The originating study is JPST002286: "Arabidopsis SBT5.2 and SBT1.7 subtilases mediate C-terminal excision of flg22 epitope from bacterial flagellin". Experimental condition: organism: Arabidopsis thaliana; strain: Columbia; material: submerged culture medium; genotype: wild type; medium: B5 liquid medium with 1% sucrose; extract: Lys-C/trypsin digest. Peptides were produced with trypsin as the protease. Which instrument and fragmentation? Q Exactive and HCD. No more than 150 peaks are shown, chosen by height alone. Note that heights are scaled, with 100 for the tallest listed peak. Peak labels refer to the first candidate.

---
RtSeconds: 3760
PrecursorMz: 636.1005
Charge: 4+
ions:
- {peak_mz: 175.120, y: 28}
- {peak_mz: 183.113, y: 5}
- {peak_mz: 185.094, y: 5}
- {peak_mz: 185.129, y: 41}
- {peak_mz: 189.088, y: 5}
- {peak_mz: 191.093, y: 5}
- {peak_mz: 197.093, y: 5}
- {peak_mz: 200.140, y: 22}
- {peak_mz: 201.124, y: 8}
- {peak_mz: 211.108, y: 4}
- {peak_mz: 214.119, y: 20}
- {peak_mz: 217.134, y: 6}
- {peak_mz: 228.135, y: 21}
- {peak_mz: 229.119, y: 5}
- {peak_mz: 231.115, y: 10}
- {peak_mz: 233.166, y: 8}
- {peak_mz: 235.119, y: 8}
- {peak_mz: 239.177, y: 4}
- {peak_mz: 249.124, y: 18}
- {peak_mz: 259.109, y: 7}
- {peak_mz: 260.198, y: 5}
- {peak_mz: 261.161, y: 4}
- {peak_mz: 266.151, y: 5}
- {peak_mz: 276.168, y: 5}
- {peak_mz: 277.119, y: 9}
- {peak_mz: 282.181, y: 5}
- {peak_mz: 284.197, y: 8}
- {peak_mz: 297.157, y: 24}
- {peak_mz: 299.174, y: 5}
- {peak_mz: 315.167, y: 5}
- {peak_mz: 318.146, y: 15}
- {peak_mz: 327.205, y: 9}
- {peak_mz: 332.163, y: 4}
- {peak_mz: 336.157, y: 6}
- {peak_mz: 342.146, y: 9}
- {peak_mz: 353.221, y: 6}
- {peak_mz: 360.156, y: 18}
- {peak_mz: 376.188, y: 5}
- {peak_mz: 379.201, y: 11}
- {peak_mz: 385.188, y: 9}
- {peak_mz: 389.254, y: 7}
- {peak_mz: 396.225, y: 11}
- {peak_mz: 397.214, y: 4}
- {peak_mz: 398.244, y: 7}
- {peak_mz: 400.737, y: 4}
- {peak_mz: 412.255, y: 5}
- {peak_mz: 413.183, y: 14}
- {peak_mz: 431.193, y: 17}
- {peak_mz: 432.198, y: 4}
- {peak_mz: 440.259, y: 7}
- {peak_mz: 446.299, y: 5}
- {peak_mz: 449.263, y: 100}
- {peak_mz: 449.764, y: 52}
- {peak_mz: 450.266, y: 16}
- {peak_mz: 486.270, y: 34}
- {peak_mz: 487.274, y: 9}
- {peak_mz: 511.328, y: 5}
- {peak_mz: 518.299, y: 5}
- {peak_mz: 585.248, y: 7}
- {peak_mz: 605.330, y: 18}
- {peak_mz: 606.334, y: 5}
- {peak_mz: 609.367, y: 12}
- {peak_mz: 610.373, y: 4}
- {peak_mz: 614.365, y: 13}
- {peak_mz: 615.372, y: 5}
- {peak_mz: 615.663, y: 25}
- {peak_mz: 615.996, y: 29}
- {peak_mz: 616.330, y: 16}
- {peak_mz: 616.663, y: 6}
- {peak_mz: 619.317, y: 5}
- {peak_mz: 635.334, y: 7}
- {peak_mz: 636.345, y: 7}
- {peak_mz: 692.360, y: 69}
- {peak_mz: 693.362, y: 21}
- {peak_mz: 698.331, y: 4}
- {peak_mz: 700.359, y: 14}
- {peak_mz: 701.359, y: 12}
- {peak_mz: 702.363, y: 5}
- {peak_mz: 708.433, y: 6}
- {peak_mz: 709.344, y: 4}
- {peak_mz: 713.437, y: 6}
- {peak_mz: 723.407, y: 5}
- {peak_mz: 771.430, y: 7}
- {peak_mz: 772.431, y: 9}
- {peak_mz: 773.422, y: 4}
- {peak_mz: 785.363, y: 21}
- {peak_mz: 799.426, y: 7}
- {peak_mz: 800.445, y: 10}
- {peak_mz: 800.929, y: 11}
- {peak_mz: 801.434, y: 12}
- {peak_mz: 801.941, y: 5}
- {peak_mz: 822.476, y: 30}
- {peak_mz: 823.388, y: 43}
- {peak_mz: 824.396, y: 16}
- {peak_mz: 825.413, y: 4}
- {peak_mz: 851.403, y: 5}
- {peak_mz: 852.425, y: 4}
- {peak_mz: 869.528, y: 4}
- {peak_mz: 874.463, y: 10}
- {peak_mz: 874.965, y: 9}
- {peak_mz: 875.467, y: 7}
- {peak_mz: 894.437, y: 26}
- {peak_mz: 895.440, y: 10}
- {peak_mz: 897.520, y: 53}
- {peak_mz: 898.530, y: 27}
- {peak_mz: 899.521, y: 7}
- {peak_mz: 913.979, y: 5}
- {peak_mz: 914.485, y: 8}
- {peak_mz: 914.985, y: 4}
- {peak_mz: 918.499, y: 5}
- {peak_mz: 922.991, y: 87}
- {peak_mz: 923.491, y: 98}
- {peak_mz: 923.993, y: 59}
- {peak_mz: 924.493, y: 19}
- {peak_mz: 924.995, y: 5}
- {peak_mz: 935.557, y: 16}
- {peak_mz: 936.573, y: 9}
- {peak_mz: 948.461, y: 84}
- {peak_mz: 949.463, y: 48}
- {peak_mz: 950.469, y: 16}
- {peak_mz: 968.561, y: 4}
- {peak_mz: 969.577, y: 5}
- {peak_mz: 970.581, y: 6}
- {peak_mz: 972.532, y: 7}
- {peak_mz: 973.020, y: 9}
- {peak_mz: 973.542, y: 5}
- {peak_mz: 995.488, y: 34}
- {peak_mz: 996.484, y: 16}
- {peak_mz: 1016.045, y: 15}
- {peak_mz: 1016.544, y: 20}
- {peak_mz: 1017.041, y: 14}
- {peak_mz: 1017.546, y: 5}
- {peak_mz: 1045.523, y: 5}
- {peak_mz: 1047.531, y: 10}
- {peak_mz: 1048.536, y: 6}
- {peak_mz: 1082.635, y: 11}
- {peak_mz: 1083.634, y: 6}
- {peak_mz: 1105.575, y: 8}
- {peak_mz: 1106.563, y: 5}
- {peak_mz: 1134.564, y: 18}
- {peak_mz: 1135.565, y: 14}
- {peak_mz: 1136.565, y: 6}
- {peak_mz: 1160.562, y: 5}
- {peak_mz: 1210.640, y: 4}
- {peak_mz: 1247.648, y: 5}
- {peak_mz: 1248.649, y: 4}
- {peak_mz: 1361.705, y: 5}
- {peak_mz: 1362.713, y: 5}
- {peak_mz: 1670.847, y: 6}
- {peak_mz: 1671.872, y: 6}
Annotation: y1 175.120, y4 486.270, y5 614.365, y6 713.437, y7^2+ 400.737, y8 897.520, y8^2+ 449.263, y11 1210.640, y14^2+ 800.929, y15^2+ 874.463, y16^2+ 922.991, y16^3+ 615.663, y17^2+ 972.532, y18^2+ 1016.045, b2 185.129, b3 284.197, b4 398.244, b5 511.328, y5-NH3^2+ 299.174, y8-H2O^2+ 440.259, y16-H2O^2+ 913.979, y16-NH3^2+ 914.485, internal NLS-H2O 297.157, internal NLS 315.167, internal LVN 327.205, internal PFS 332.163, internal PSVK 412.255, internal PFSFR 635.334, y8^2+ 13C 449.764, y8^2+ 13C2 450.266, y4 13C 487.274, y5 13C 615.372, y16^3+ 13C 615.996, y16^3+ 13C2 616.330, y16^3+ 13C3 616.663, y14^2+ 13C 801.434, y14^2+ 13C2 801.941, y15^2+ 13C 874.965, y15^2+ 13C2 875.467, y8 13C 898.530, y16-NH3^2+ 13C 914.985, y16^2+ 13C 923.491, y16^2+ 13C2 923.993, y16^2+ 13C3 924.493, y18^2+ 13C 1016.544, y18^2+ 13C2 1017.041, y18^2+ 13C3 1017.546
Interpretation: ALVNLSVPFSFRPTDPSVKPVDR [almost certain]
Modified residues: none
Calculated mass: 2540.3751 Da
Backbone bonds with an ion: 15 of 22
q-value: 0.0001
Precursor neutral mass: 2540.373 Da